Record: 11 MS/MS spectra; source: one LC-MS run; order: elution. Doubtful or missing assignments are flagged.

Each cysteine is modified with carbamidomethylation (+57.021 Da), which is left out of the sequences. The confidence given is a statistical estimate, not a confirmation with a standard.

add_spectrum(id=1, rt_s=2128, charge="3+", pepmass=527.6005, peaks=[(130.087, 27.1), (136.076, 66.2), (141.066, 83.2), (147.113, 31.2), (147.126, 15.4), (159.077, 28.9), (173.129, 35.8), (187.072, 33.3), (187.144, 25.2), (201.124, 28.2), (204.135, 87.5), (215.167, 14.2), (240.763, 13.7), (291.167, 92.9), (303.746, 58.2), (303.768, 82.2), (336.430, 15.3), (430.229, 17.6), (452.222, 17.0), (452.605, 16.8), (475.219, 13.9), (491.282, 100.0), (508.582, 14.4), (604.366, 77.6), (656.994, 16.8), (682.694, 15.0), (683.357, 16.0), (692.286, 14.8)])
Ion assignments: [(130.09, "y1-NH3"), (147.11, "y1"), (159.08, "a2"), (173.13, "internal IS-CO"), (187.07, "b2"), (201.12, "internal IS"), (204.14, "y2"), (291.17, "y3"), (430.23, "internal KDSV"), (491.28, "y5"), (604.37, "y6")]
Hits:
1. ADVDM(+15.99)KDSVISLSGK, good
Bond coverage: 6 of 14; Observed mass: 1579.780 Da

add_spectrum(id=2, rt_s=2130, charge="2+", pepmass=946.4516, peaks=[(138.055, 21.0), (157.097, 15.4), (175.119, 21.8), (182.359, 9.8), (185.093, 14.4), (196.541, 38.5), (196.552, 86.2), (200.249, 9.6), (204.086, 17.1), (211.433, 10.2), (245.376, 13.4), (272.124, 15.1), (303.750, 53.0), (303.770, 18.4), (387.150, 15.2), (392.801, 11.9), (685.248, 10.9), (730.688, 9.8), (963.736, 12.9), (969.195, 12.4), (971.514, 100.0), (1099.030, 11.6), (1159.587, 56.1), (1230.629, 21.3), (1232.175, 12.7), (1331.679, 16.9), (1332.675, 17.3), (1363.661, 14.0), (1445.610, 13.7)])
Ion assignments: [(157.10, "a2"), (175.12, "y1"), (185.09, "b2"), (272.12, "b3"), (387.15, "b4"), (971.51, "y8"), (1159.59, "y10"), (1230.63, "y11"), (1331.68, "y12"), (1332.68, "y12 M+1")]
Hits:
1. SPSDSSTASTPVTEQIER, good
Bond coverage: 8 of 17; Observed mass: 1890.889 Da

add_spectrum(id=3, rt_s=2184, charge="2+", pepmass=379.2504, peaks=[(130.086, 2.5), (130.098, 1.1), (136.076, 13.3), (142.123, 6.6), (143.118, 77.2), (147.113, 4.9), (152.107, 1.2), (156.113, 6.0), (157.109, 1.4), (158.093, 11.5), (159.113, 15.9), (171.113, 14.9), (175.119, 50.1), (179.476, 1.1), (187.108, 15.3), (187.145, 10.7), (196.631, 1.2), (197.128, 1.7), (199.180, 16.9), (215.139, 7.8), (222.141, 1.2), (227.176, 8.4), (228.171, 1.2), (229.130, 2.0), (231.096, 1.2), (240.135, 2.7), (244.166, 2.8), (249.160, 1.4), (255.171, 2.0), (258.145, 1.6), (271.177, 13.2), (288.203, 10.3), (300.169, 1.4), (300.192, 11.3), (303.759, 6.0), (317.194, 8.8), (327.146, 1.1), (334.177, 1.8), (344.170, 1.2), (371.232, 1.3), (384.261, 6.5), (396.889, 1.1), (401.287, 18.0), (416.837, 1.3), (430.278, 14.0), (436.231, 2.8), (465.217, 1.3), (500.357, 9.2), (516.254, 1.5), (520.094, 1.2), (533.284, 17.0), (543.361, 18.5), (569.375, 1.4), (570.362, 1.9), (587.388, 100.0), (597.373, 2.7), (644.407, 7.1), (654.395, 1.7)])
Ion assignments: [(143.12, "a2"), (157.11, "y1-H2O"), (158.09, "y1-NH3"), (159.11, "internal SV-CO"), (171.11, "b2"), (175.12, "y1"), (187.11, "internal SV"), (199.18, "internal LL-CO"), (227.18, "internal LL"), (240.14, "b3-H2O"), (258.15, "b3"), (271.18, "y2-NH3"), (288.20, "y2"), (300.19, "internal SVL"), (384.26, "y3-NH3"), (401.29, "y3"), (500.36, "y4"), (569.38, "y5-H2O"), (570.36, "y5-NH3"), (587.39, "y5"), (644.41, "y6")]
Hits:
1. IGSVLLR, good
2. IGSVLIR, speculative
The I/L forms fit the peaks equally well.
Bond coverage: 6 of 6; Observed mass: 756.486 Da

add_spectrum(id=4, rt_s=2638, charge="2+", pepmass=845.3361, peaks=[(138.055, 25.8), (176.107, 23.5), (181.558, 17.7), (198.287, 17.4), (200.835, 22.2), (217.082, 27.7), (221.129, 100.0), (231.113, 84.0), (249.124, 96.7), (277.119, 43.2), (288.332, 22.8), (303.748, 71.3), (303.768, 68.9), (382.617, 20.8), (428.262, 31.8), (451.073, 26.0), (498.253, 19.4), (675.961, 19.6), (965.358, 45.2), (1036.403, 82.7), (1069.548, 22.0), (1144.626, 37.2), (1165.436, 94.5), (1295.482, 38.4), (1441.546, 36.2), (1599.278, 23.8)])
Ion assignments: [(221.13, "a2"), (231.11, "b2-H2O"), (249.12, "b2"), (277.12, "internal FE"), (965.36, "y7"), (1036.40, "y8"), (1165.44, "y9"), (1441.55, "y11")]
Hits:
1. FTFEEAEEECENR, good
Bond coverage: 4 of 12; Observed mass: 1688.658 Da

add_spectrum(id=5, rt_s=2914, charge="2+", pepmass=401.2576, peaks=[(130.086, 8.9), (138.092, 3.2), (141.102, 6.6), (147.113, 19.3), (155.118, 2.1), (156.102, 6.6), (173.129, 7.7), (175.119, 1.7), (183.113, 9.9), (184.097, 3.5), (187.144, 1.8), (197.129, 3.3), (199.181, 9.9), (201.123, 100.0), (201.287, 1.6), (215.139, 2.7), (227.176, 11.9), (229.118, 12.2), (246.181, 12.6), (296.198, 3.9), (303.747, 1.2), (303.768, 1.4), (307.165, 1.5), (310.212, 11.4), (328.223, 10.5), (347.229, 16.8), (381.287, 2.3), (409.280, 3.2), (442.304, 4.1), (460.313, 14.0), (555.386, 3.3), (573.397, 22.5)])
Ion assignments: [(130.09, "y1-NH3"), (147.11, "y1"), (187.14, "internal LT-CO"), (197.13, "internal LT-H2O"), (199.18, "internal LL-CO"), (201.12, "a2"), (215.14, "internal LT"), (227.18, "internal LL"), (229.12, "b2"), (246.18, "y2"), (310.21, "internal LLT-H2O"), (328.22, "internal LLT"), (347.23, "y3"), (442.30, "y4-H2O"), (460.31, "y4"), (555.39, "y5-H2O"), (573.40, "y5")]
Hits:
1. DLLLTVK, firm
Bond coverage: 5 of 6; Observed mass: 800.501 Da

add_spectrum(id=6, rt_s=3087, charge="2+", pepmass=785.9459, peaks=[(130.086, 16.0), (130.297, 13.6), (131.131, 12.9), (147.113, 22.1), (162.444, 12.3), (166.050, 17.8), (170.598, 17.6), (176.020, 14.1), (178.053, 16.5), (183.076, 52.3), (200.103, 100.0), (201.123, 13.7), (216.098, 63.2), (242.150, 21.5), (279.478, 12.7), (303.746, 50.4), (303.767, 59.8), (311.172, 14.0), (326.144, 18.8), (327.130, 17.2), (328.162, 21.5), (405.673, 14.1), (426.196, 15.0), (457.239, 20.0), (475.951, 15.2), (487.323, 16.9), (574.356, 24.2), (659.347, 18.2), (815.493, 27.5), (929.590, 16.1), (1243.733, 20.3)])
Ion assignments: [(130.09, "y1-NH3"), (147.11, "y1"), (183.08, "b2-NH3"), (200.10, "b2"), (328.16, "b3"), (457.24, "internal QQSL"), (487.32, "y4"), (574.36, "y5"), (815.49, "y7"), (1243.73, "y11")]
Hits:
1. AQQSLDLIQSQIVK, good
Bond coverage: 6 of 13; Observed mass: 1569.877 Da

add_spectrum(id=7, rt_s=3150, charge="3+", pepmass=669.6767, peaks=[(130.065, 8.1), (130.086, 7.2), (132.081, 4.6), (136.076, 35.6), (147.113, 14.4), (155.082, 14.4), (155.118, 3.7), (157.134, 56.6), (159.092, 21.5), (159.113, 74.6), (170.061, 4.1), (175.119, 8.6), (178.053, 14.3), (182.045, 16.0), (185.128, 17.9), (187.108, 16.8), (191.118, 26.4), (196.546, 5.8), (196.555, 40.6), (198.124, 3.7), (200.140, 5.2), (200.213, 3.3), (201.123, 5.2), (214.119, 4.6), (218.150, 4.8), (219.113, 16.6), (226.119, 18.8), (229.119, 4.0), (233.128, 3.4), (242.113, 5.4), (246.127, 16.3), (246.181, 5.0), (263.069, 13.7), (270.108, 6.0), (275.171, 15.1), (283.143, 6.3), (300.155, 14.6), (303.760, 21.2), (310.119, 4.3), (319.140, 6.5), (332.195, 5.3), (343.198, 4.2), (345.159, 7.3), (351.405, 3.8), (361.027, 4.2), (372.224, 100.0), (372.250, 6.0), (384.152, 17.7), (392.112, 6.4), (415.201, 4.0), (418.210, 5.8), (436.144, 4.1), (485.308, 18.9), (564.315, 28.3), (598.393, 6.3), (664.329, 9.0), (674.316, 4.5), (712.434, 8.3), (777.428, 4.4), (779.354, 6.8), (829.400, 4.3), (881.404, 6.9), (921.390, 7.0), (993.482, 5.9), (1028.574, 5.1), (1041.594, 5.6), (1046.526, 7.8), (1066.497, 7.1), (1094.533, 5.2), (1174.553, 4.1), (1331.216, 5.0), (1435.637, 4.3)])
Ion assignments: [(130.09, "y1-NH3"), (147.11, "y1"), (157.13, "a2"), (185.13, "b2"), (200.14, "y2-H2O"), (201.12, "y2-NH3"), (218.15, "y2"), (226.12, "internal PGA"), (275.17, "y3"), (300.16, "b3"), (372.22, "y4"), (392.11, "internal DM(+15.99)E"), (485.31, "y5"), (598.39, "y6"), (712.43, "y7"), (1041.59, "y10")]
Hits:
1. ALDM(+15.99)EDFKTEVNILPGAK, firm
Bond coverage: 10 of 17; Observed mass: 2006.008 Da

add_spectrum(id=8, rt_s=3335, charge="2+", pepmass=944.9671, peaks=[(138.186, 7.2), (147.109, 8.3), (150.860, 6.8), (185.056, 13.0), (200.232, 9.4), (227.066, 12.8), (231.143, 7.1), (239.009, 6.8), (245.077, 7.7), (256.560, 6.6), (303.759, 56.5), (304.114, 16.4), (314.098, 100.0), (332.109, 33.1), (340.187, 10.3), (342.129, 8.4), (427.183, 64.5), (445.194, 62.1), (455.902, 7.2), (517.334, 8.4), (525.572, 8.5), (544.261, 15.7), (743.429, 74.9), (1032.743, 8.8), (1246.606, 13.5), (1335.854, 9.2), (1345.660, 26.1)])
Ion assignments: [(227.07, "b2-H2O"), (245.08, "b2"), (304.11, "a3"), (314.10, "b3-H2O"), (332.11, "b3"), (340.19, "internal PEL"), (342.13, "internal DPE"), (427.18, "b4-H2O"), (445.19, "b4"), (517.33, "y4"), (544.26, "b5"), (743.43, "y6"), (1246.61, "y10"), (1345.66, "y11")]
Hits:
1. (+42.01)-SDSLVVCEVDPELKEK, good
Bond coverage: 7 of 15; Observed mass: 1887.920 Da

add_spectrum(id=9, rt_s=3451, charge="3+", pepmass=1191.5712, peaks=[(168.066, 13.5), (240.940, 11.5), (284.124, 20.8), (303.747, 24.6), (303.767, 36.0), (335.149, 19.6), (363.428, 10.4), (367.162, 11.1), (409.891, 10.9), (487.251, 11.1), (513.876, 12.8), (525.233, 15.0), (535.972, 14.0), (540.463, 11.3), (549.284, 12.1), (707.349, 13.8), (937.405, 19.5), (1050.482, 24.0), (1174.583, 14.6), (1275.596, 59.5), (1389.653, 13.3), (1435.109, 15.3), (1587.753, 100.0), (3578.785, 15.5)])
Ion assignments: [(284.12, "internal PEG"), (335.15, "y2"), (549.28, "y4"), (707.35, "y6"), (937.41, "y8"), (1050.48, "y9"), (1275.60, "y12"), (1389.65, "y14"), (1587.75, "y16")]
Hits:
1. LASPSGSTSSGLEVVAPEGTSAPTGGPGALDDSATICR, tentative
Observed mass: 3571.692 Da

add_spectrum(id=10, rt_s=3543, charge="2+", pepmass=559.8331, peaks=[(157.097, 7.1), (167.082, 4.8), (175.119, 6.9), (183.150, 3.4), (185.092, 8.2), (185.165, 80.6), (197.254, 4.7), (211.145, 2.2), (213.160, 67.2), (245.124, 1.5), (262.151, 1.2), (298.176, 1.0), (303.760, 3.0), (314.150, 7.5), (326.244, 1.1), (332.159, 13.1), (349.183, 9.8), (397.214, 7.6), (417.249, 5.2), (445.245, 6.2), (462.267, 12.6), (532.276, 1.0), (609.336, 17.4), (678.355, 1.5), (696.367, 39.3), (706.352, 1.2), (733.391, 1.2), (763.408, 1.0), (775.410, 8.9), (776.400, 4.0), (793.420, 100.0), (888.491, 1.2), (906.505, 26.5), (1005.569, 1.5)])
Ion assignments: [(157.10, "internal PS-CO"), (167.08, "internal PS-H2O"), (175.12, "y1"), (183.15, "internal LP-CO"), (185.09, "internal PS"), (185.17, "a2"), (211.15, "internal LP"), (213.16, "b2"), (245.12, "y2-NH3"), (262.15, "y2"), (298.18, "internal LPS"), (326.24, "b3"), (332.16, "y3-NH3"), (349.18, "y3"), (397.21, "y7^2"), (445.25, "y4-NH3"), (462.27, "y4"), (532.28, "internal PSFIS"), (609.34, "y5"), (678.36, "y6-H2O"), (696.37, "y6"), (775.41, "y7-H2O"), (776.40, "y7-NH3"), (793.42, "y7"), (888.49, "y8-H2O"), (906.51, "y8"), (1005.57, "y9")]
Hits:
1. LVLPSFISSR, firm
Bond coverage: 9 of 9; Observed mass: 1117.652 Da

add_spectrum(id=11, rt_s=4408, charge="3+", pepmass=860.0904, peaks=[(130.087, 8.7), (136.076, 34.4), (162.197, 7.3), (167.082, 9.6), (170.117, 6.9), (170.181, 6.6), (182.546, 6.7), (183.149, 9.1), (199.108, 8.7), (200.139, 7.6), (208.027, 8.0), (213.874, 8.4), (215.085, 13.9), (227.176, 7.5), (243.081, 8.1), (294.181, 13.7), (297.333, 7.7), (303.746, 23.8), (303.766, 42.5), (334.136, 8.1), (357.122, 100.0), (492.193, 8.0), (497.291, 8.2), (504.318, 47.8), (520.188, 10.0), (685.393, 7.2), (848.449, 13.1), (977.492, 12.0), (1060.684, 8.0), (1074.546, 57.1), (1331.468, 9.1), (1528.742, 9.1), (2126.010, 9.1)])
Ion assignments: [(130.09, "y1-NH3"), (136.08, "Imm-Y"), (199.11, "internal TP"), (215.09, "a2"), (243.08, "b2"), (294.18, "y2"), (357.12, "b3"), (492.19, "a4"), (504.32, "y4"), (520.19, "b4"), (848.45, "y8"), (977.49, "y9"), (1074.55, "y10")]
Hits:
1. (-17.03)-QMNYSTNTQIQVLPEGGETPIFK, good
Bond coverage: 8 of 22; Observed mass: 2577.249 Da

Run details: The sample was taken from Equus caballus. Recorded for this sample: material: dental pulp of cheek tooth; extract: guanidine hydrochloride extract. The peptides come from proteins digested with trypsin. Measurements were performed with Q Exactive HF as the instrument.